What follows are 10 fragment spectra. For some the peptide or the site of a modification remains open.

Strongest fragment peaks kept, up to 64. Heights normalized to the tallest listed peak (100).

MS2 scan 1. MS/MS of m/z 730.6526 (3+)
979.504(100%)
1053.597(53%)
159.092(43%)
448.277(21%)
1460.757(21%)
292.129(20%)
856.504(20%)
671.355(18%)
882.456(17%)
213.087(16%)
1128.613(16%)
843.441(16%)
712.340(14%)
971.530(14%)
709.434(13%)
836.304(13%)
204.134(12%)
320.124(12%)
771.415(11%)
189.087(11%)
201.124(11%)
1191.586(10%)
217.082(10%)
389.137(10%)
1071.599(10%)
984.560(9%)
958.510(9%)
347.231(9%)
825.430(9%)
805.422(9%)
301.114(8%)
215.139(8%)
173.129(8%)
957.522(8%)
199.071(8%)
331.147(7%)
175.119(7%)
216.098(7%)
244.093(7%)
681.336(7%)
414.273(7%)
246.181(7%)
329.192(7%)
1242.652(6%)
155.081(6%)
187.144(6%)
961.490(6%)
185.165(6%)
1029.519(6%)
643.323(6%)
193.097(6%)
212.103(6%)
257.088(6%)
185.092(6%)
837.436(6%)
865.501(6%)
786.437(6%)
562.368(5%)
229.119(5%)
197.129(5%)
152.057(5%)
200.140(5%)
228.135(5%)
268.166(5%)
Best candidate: (+57.02)-DFSEDQGYPDPPNPC(+57.02)PLGK
Certainty: speculative, 35%
Alternatives: anything else [fair, 65%]
Ion assignments: 204.134 y2, 268.166 internal-PLG, 292.129 a2, 301.114 internal-DQG, 320.124 b2, 414.273 y4, 671.355 y6, 836.304 b7, 882.456 y8, 979.504 y9, 1191.586 y11

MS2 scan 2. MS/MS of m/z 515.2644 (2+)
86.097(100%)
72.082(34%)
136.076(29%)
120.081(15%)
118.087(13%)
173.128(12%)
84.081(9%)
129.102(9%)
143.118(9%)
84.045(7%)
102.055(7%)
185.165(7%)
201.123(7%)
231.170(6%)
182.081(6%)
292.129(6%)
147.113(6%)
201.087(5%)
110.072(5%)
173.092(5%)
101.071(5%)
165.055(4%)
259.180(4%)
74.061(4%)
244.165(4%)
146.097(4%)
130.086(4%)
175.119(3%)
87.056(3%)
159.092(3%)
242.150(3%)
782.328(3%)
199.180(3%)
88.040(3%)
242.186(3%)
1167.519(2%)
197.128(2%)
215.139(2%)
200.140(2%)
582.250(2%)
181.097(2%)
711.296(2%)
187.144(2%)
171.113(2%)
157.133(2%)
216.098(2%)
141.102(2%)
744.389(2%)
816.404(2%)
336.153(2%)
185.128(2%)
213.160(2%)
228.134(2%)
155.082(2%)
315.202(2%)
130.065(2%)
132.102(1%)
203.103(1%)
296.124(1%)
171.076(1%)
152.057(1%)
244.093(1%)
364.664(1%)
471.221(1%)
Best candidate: AEAGDNLGALV
Certainty: tentative, 45%
Alternatives: anything else [tentative, 55%]
Ion assignments: 72.082 Imm-V, 84.045 Imm-E-H2O, 86.097 Imm-L/I, 87.056 Imm-N, 88.040 Imm-D, 102.055 Imm-E, 118.087 y1, 143.118 internal-LG-CO, 157.133 internal-AL-CO, 171.113 internal-LG, 173.092 a2, 185.128 internal-AL, 200.140 internal-NL-CO, 201.087 b2, 213.160 y2-H2O, 228.134 internal-NL, 231.170 y2, 242.150 internal-LGA, 244.093 internal-AGD, 711.296 b8-NH3, 782.328 b9-NH3

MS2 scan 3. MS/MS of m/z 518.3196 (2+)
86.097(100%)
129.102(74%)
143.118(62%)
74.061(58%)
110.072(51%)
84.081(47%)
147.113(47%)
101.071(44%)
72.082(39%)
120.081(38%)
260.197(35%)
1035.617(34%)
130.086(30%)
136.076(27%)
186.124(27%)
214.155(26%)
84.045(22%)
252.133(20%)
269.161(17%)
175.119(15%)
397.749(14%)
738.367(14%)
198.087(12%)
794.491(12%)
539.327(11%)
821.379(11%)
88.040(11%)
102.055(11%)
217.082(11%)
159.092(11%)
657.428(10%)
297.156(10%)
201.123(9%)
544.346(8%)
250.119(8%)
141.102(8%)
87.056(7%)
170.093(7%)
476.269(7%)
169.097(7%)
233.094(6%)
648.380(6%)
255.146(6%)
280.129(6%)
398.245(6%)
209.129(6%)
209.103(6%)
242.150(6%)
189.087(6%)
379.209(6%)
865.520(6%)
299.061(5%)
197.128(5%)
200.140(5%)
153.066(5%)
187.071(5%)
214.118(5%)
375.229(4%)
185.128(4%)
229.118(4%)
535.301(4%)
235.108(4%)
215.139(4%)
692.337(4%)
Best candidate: (+57.02)-LAHLGVQIK
Certainty: fair, 80%
Alternatives: anything else [speculative, 20%]
Ion assignments: 72.082 Imm-V, 84.045 Imm-Q-NH3, 84.081 Imm-K-NH3, 86.097 Imm-L/I, 101.071 Imm-Q, 110.072 Imm-H, 129.102 y1-H2O, 130.086 y1-NH3, 143.118 a1, 147.113 y1, 209.103 internal-AH, 214.155 a2, 242.150 b2, 260.197 y2, 379.209 b3, 397.749 y7^2+, 544.346 y5, 648.380 b6, 657.428 y6, 794.491 y7, 865.520 y8

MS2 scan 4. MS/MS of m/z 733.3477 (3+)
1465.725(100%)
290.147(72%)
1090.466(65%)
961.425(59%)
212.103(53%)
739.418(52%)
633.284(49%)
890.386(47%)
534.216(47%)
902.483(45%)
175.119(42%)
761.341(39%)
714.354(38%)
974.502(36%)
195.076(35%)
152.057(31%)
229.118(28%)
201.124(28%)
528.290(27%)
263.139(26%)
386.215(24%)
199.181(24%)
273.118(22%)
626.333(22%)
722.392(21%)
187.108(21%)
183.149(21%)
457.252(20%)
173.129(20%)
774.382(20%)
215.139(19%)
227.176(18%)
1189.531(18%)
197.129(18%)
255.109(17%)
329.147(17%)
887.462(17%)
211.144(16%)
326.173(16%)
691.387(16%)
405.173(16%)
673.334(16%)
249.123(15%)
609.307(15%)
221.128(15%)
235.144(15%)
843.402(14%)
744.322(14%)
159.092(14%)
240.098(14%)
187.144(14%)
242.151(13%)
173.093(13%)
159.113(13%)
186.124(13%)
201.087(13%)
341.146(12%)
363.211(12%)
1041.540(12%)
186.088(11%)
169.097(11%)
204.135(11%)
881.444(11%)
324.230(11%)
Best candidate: LLEPLDLSGGDEDEGEAAGGPR via the M+1 peak
Certainty: good, 90%
Elemental formula: C91H145N25O38
Calculated monoisotopic mass: 2196.0182 Da
Intensity explained: 13%
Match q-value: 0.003
Ion assignments: 175.119 y1, 199.181 a2, 227.176 b2, 386.215 y4, 457.252 y5, 528.290 y6, 714.354 y8, 843.402 y9

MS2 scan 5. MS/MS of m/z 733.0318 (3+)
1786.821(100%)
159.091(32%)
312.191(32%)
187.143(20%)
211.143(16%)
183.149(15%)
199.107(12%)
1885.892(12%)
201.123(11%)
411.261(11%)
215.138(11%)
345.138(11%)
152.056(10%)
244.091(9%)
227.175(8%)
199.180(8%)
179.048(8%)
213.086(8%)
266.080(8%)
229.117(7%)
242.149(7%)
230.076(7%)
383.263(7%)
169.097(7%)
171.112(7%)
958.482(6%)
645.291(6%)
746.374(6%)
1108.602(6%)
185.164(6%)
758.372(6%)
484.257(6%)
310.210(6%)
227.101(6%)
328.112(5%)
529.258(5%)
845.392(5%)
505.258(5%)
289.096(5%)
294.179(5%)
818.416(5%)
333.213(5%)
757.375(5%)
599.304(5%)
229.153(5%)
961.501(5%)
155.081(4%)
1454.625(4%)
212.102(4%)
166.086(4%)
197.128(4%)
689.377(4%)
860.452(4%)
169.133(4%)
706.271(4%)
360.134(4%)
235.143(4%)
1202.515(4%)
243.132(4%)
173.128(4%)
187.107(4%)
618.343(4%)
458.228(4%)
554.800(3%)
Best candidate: TPLVPGFEC(+57.02)SGIVEALGDSVK with a sodium ion in place of a proton (+21.982 Da); the site is not settled
Certainty: tentative, 40%
Alternatives: anything else [tentative, 60%]
Ion assignments: 171.112 a2, 199.107 b2, 229.153 y2-NH3, 242.149 internal-ALG, 294.179 b3-H2O, 310.210 internal-PLV, 312.191 b3, 333.213 y3, 383.263 a4, 411.261 b4, 505.258 y5, 618.343 y6, 689.377 y7, 845.392 y16^2+, 1786.821 y17, 1885.892 y18

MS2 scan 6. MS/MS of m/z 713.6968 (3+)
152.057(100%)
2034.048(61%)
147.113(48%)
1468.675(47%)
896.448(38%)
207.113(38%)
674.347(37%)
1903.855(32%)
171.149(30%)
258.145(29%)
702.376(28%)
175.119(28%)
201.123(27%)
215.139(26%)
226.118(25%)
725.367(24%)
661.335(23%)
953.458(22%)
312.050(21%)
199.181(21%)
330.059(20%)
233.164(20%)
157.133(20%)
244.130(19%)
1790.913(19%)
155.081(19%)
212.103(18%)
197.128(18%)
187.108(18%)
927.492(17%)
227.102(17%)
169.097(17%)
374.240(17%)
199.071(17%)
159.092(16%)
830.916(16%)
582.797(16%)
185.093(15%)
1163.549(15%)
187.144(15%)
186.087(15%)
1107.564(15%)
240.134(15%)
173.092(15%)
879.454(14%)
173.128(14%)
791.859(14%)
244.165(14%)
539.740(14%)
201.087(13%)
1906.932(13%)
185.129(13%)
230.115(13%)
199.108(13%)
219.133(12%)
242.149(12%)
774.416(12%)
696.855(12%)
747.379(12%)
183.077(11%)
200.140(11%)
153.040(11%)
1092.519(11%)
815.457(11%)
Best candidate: unknown

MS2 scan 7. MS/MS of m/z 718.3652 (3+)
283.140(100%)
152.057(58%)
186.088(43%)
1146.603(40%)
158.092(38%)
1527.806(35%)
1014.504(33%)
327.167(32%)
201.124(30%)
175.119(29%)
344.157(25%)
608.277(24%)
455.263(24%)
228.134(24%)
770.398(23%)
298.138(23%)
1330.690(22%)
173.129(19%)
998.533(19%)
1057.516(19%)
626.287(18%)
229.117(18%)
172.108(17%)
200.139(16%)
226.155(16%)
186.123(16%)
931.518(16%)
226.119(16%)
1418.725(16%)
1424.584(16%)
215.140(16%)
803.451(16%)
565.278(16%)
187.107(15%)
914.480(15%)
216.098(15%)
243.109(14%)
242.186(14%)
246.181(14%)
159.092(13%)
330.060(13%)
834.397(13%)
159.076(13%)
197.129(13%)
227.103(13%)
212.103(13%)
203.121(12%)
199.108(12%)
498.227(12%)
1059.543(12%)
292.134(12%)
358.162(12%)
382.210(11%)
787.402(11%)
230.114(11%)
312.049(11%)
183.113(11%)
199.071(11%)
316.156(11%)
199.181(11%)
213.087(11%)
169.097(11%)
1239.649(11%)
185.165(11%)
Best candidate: (+57.02)-GAGTPGQPGQVSQQELDTVVK
Certainty: fair, 75%
Alternatives: anything else [speculative, 25%]
Ion assignments: 158.092 a2, 173.129 y3^2+, 186.088 b2, 212.103 internal-AGT-H2O, 215.140 y4-NH3^2+, 230.114 internal-AGT, 243.109 b3, 246.181 y2, 283.140 internal-PGQ, 327.167 internal-AGTP, 344.157 b4, 358.162 internal-ELD, 382.210 internal-PGQV, 498.227 b6, 608.277 b7-H2O, 626.287 b7, 803.451 y7, 914.480 y8-NH3, 931.518 y8, 1146.603 y10, 1527.806 y14

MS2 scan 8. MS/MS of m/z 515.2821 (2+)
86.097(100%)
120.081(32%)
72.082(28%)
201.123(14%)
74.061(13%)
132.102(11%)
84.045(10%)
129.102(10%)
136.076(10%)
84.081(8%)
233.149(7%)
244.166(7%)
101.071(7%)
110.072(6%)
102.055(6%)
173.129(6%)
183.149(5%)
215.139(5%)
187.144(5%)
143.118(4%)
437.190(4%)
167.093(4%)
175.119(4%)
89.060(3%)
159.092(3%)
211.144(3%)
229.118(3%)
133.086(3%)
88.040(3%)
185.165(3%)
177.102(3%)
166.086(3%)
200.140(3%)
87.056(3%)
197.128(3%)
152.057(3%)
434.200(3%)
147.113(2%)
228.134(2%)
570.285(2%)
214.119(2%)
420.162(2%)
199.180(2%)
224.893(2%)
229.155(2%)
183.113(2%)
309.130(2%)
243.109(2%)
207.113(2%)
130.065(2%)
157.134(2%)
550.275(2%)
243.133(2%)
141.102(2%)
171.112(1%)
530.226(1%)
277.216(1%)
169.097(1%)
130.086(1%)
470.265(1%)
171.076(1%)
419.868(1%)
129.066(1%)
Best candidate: DLQNVNITL
Certainty: speculative, 35%
Alternatives: anything else [fair, 65%]
Ion assignments: 72.082 Imm-V, 74.061 Imm-T, 84.045 Imm-Q-NH3, 86.097 Imm-L/I, 87.056 Imm-N, 88.040 a1, 101.071 Imm-Q, 132.102 y1, 200.140 internal-NI-CO, 201.123 a2, 214.119 internal-NV, 215.139 y2-H2O, 228.134 internal-NI, 229.118 b2, 233.149 y2, 243.109 internal-QN, 570.285 b5

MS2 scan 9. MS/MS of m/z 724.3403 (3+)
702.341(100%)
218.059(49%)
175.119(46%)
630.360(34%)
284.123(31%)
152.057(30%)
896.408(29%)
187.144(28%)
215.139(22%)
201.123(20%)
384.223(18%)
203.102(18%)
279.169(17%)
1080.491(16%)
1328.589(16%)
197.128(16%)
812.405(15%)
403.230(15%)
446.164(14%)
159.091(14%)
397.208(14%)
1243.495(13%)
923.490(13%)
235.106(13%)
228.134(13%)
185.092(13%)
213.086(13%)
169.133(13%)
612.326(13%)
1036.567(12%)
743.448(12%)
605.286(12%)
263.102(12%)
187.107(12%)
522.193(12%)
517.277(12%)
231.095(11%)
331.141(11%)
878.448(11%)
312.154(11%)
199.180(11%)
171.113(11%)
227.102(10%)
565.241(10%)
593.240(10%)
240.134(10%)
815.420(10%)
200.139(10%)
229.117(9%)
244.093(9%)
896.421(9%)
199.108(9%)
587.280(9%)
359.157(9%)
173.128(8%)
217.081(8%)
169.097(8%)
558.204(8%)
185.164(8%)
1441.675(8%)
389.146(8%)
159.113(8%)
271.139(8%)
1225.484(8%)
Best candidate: TEQLTDSTEISLLPSDIDR plus a calcium ion in place of two protons (+37.947 Da), site not determined
Certainty: tentative, 40%
Alternatives: anything else [tentative, 60%]
Ion assignments: 175.119 y1, 203.102 a2, 213.086 b2-H2O, 231.095 b2, 359.157 b3, 403.230 y3, 587.280 y5-H2O, 605.286 y5, 702.341 y6, 815.420 y7, 1225.484 b11-H2O, 1243.495 b11

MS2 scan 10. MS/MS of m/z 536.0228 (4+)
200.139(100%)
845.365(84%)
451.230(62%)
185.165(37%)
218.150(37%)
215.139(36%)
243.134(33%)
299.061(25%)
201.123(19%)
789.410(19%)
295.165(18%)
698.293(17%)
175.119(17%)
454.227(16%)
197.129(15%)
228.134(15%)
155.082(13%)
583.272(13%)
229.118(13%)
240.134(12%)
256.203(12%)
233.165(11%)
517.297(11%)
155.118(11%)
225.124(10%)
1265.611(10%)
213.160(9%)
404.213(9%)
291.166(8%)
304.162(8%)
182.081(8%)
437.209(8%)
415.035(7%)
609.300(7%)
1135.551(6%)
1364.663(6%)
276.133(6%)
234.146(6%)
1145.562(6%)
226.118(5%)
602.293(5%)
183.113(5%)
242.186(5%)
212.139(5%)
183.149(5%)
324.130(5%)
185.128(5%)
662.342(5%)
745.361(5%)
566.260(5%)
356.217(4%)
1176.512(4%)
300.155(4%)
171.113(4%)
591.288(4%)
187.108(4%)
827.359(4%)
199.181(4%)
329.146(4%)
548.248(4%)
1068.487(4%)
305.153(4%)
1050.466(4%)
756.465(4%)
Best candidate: unknown

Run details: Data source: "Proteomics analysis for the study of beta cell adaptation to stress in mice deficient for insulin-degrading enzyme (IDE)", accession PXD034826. Sample: Mus musculus. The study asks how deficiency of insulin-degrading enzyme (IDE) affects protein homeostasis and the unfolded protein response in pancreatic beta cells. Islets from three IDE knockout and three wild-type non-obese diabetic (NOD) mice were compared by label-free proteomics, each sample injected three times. Enzyme used for proteolysis: trypsin. The mass spectrometer was timsTOF. Fragment m/z values are singly charged equivalents where a charge could be assigned, and as recorded otherwise.